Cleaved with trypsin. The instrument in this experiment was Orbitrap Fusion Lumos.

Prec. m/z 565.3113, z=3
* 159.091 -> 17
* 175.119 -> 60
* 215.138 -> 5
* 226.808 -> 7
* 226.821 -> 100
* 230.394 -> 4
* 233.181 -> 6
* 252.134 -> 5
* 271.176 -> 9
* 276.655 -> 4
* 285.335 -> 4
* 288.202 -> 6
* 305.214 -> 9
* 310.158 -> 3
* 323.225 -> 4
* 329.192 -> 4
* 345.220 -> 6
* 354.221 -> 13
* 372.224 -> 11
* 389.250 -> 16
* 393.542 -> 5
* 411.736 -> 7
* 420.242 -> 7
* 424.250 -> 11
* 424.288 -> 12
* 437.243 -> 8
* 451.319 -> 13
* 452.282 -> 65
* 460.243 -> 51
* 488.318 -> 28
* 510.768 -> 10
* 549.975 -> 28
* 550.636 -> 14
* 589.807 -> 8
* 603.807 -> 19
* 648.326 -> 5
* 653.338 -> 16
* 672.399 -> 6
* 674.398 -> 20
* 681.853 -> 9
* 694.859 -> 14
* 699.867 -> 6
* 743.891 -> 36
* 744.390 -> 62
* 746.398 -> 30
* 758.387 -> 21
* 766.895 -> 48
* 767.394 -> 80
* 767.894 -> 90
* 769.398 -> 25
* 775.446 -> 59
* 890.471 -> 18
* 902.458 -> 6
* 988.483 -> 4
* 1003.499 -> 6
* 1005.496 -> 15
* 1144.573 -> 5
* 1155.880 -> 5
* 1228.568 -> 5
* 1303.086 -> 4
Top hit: (tmtpro)-S(fo)LRDDTWVTLR - fairly high, 90%
Modified residues: a TMTpro tag on the N-terminus and formylation on S1 | Elemental formula: C68[13C]7H121N19[15N]2O23 | Theoretical neutral mass: 1692.9120 Da | Share of listed intensity explained: 36% | Backbone bonds with an ion: 9 of 10 | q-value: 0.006 | Measured neutral mass: 1692.912 Da
What each peak is:
- W immonium, 159.091
- y1, 175.119
- y2-NH3, 271.176
- y2, 288.202
- whole tag, 305.214
- y5-NH3++, 329.192
- b3++, 345.220
- y3-NH3, 372.224
- y3, 389.250
- b1, 420.242
- b5++, 460.243
- y4, 488.318
- b6++, 510.768
- b7++, 603.807
- b8++, 653.338
- b3-NH3, 672.399
- y5, 674.398
- b9-H2O++, 694.859
- y6, 775.446
- y7, 890.471
- b5-NH3, 902.458
- b6-NH3, 1003.499
- y8, 1005.496
- y9-NH3, 1144.573